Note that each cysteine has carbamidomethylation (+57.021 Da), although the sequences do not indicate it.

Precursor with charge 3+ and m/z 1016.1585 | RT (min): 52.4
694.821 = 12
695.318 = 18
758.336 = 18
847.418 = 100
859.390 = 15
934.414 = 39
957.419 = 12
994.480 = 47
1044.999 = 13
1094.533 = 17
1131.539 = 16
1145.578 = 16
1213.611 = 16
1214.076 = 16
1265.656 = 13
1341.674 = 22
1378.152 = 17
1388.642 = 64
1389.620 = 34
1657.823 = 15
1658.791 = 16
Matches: unassigned

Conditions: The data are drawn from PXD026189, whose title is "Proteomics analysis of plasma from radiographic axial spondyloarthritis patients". The sample under study is from Homo sapiens. Recorded for this sample: material: depleted plasma; time: baseline; treatment: none (pre-treatment); clinical group: axial spondyloarthritis, non-responder. Digestion enzyme: trypsin. Run on Q Exactive HF.